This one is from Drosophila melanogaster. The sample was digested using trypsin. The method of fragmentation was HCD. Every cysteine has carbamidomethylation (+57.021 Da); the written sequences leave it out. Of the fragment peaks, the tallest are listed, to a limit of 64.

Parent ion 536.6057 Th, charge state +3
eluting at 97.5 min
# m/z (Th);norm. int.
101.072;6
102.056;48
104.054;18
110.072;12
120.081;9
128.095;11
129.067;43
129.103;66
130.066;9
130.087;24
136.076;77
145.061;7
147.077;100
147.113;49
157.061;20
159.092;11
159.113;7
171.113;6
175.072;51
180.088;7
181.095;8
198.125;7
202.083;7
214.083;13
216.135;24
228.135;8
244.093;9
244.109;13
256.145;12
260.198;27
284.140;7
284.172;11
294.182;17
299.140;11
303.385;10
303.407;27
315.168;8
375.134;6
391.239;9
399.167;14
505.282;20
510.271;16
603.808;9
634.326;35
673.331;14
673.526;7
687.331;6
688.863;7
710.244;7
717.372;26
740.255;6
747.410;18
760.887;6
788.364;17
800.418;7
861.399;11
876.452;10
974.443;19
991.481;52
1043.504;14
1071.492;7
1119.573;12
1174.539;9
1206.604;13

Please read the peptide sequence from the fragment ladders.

The precursor ion at m/z 536.6057 carries charge 3+, so its neutral mass is 1606.795 Da.

y series, reading in from the C-terminus, initial value water plus a proton (19.018):
y1 147.113: +128.095 = K
y2 260.198: +113.085 = L/I
y3 391.239: +131.041 = M
y4 505.282: +114.043 = N
y5 634.326: +129.044 = E
y6 747.410: +113.084 = L/I
y7 876.452: +129.042 = E
y8 991.481: +115.029 = D
y9 1119.573: +128.092 = K
y10 1206.604: +87.031 = S
Last y ion to whole peptide (MH+): 401.20 = a stretch that the mass alone does not identify

Take a proton (1.007) as the start and read the b series from the N-terminus:
b2 175.072: +174.065 = a mass that would fit S + S
b? 861.399: +686.327 = a stretch that the mass alone does not identify

Between the cleavages of b 175.072 and y 1206.604, by the precursor mass: 227.13 = a gap (could be A + R, or L/I + N, or Q + V, in either order)

The steps fix (174.065 Da)(227.13 Da)SKDELENMLK, where a mass stands for residues that they leave open. Mass does not tell L from I, so L stands for either.

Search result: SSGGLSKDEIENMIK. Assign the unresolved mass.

174.065: SS, 174.064 by calculation
227.13: GGL, 227.127 by calculation
Whole peptide: calculated 1606.787 Da, measured 1606.795.

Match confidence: very high, 99%
Peak annotations:
102.06: immonium E
104.05: immonium M
129.10: y1-18
130.09: y1-17
145.06: int(SG)
147.08: a2
147.11: y1
157.06: b2-18
171.11: int(GL)
175.07: b2
198.13: int(SK-18)
202.08: int(SGG)
214.08: b3-18
216.14: int(SK)
228.14: int(GGL)
244.09: int(EN)
260.20: y2
315.17: int(SGGL)
375.13: int(ENM)
391.24: y3
505.28: y4
603.81: y10^2+
634.33: y5
688.86: y12^2+
717.37: y13^2+
747.41: y6
760.89: y14^2+
861.40: b9
876.45: y7
991.48: y8
1119.57: y9
1206.60: y10